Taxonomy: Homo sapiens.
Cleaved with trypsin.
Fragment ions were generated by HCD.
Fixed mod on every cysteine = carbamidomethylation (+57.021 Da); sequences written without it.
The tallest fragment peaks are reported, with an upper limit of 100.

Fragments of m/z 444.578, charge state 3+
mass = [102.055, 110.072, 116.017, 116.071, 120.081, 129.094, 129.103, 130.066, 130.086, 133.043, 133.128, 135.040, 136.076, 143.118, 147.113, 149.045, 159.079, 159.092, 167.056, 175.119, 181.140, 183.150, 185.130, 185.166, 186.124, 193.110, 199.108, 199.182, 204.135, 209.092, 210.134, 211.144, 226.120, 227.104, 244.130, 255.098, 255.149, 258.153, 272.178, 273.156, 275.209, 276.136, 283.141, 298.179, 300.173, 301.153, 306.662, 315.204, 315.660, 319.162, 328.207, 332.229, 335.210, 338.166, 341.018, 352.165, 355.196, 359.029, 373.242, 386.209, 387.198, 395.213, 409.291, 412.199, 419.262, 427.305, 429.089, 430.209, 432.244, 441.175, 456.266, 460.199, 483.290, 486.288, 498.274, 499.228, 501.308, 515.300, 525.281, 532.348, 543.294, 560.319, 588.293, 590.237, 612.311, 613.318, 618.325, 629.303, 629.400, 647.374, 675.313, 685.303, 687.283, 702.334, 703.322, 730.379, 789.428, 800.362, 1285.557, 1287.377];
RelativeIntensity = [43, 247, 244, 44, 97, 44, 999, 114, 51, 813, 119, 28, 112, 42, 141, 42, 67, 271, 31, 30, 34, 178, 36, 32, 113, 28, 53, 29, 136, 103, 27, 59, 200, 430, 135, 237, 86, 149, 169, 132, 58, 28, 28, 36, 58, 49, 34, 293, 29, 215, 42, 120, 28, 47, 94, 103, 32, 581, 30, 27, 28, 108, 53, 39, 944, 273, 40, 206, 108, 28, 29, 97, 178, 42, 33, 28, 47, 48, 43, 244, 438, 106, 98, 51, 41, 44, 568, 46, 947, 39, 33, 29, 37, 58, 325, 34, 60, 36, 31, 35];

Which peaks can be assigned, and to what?
129.103 -> y1-H2O, 629.400 -> y6, 419.262 -> y4, 133.043 -> imm C(cam), 543.294 -> b4, 227.104 -> b2-NH3, 703.322 -> b5, 315.204 -> y6++, 159.092 -> imm W, 532.348 -> y5, 430.209 -> b3, 226.120 -> b2-H2O, 483.290 -> internal PLSGK, 147.113 -> y1, 244.130 -> b2, 273.156 -> internal SGK, 332.229 -> y3, 352.165 -> b5++, 588.293 -> internal KWLC, 460.199 -> internal WLC, 789.428 -> y7, 275.209 -> y2, 130.086 -> y1-NH3, 515.300 -> a4, 525.281 -> b4-H2O, 412.199 -> b3-H2O, 298.179 -> internal PLS, 355.196 -> internal PLSG, 210.134 -> y4++, 386.209 -> y7-H2O++

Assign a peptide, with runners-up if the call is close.
DKWLCPLSGKK
Estimated probability: 0.99

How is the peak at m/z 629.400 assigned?
The ion at m/z 629.400 is y6, corresponding to the last 6 residues (PLSGKK), charge 1+.

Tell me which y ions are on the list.
y1, y2, y3, y4, y5, y6 and y7.